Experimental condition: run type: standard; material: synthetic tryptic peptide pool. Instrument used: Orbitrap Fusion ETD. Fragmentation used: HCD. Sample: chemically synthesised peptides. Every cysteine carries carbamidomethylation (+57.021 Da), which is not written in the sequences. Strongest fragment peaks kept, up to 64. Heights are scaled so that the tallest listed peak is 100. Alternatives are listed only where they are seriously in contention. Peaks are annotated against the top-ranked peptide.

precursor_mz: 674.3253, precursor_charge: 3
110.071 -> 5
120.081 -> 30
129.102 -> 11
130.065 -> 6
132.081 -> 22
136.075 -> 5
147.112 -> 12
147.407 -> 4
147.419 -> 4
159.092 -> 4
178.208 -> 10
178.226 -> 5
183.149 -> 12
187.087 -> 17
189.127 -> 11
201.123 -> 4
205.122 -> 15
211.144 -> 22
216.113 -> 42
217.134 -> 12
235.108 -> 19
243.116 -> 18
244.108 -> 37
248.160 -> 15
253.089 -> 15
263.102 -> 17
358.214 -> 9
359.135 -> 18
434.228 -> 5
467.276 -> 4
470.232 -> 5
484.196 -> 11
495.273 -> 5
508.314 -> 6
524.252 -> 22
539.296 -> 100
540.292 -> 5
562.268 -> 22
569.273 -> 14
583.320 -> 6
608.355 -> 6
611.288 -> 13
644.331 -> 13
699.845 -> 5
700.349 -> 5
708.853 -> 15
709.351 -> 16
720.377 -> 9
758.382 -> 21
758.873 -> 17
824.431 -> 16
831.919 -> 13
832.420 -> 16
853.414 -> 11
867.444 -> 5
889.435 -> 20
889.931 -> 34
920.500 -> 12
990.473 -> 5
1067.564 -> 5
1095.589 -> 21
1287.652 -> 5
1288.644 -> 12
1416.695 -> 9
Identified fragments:
216.113 a2
244.108 b2
889.931 y14^2 isotope
120.081 F immonium
758.382 y12^2
889.435 y14^2
359.135 b3
758.873 y12^2 isotope
709.351 y11^2 isotope
832.420 y13^2 isotope
708.853 y11^2
248.160 y2
831.919 y13^2
644.331 y10^2
147.112 y1
920.500 y7
129.102 y1-H2O
1416.695 y11
508.314 y4
1287.652 y10
1067.564 y8
136.075 Y immonium
700.349 y11-H2O^2 isotope
699.845 y11-H2O^2
110.071 H immonium
159.092 W immonium
Candidates, best first:
* GWDFVEGYFHQFFLTK, probability 0.99
Chemical formula: C101H129N21O24
Calculated monoisotopic mass: 2019.9519 Da
Share of listed intensity explained: 43%